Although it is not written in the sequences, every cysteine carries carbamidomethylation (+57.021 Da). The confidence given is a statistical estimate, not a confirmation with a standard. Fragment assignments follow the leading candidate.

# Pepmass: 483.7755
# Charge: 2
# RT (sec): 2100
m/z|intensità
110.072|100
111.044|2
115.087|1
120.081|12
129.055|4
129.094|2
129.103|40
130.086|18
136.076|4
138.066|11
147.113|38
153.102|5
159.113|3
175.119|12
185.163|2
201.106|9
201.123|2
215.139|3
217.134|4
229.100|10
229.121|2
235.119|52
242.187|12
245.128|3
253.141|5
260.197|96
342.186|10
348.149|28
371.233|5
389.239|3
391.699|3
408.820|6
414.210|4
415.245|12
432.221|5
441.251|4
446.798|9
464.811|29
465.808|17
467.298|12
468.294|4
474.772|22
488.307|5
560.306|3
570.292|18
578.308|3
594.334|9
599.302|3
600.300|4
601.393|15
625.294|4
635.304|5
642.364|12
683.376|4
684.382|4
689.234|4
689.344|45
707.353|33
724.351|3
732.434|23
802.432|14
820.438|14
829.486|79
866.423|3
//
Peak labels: 147.113 -> y1+, 260.197 -> y2+, 389.239 -> y3+, 488.307 -> y4+, 601.393 -> y5+, 732.434 -> y6+, 829.486 -> y7+, 415.245 -> y7++, 235.119 -> b2+, 578.308 -> b5+, 707.353 -> b6+, 820.438 -> b7+, 129.103 -> y1-H2O+, 130.086 -> y1-NH3+, 242.187 -> y2-H2O+, 371.233 -> y3-H2O+, 348.149 -> b3-H2O+, 560.306 -> b5-H2O+, 689.344 -> b6-H2O+, 802.432 -> b7-H2O+, 474.772 -> precursor-H2O++, 201.106 -> int(PM-CO), 229.100 -> int(PM), 342.186 -> int(PML), 441.251 -> int(PMLV), 570.292 -> int(PMLVE), 683.376 -> int(PMLVEL), 110.072 -> immonium H
Putative peptide: HPMLVELK (confidence 0.99)
Monoisotopic mass: 965.5368 Da
Error: -0.4 ppm
Intensity explained: 77%
Bond coverage: 7 of 7
Protein: U6 snRNA-associated Sm-like protein LSm4 (LSM4, Q9Y4Z0)
Location: 13-20
Neutral mass: 965.536 Da

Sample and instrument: Biological source: Homo sapiens. Spectra were acquired by HCD fragmentation.